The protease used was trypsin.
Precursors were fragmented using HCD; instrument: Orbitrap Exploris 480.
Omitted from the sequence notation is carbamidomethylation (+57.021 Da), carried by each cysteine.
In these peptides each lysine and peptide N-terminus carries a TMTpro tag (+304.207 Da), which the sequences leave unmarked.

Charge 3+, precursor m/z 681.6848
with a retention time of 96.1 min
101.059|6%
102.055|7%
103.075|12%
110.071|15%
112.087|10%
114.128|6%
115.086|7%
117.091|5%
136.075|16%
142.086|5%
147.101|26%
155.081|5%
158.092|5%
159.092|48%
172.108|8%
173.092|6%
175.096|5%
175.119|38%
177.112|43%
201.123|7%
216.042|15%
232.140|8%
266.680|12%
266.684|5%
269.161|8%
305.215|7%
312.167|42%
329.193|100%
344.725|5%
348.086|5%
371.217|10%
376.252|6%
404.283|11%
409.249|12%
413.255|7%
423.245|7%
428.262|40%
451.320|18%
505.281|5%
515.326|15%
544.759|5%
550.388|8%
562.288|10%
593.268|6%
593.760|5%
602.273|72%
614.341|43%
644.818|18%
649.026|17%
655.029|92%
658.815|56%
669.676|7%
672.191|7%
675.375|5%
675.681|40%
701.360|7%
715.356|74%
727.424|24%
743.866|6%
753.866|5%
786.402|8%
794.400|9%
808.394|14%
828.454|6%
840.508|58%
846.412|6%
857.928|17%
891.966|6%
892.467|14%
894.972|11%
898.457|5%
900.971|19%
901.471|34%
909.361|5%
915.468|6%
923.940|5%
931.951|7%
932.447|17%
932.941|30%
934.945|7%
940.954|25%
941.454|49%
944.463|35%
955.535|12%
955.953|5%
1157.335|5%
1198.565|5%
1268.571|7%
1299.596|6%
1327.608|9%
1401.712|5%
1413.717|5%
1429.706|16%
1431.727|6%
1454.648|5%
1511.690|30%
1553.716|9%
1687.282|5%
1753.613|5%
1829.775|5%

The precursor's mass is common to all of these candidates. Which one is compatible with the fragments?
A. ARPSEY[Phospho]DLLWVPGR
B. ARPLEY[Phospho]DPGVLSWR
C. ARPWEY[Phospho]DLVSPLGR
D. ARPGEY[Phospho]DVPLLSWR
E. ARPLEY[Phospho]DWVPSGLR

ARPSEY[Phospho]DLLWVPGR (A).

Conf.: confident
Marked peaks:
175.119,y1 +R
232.140,y2 +G
329.193,y3 +P
428.262,y4 +V
614.341,y5 +W
727.424,y6 +L
840.508,y7 +L
955.535,y8 +D
1198.565,y9 +Y[Phospho]
1327.608,y10 +E
1511.690,y12 +PS
376.252,b1 +A
266.680,b2++ +R
423.245,b5++ +PSE
544.759,b6++ +Y[Phospho]
602.273,b7++ +D
658.815,b8++ +L
1429.706,b9 +L
715.356,b9++
808.394,b10++ +W
857.928,b11++ +V
158.092,y1-NH3
312.167,y3-NH3
515.326,b2-NH3
828.454,b5-NH3
593.268,b7-H2O++
593.760,b7-NH3++
1299.596,b8-NH3
1401.712,a9
649.026,prec-H3PO4+++
675.681,prec-H2O+++
155.081,internal-PG
413.255,internal-LLW
672.191,internal-PSEY[Phospho]D
102.055,immonium E
112.087,immonium R-NH3
136.075,immonium Y
159.092,immonium W
216.042,immonium Y(ph)
305.215,tag ion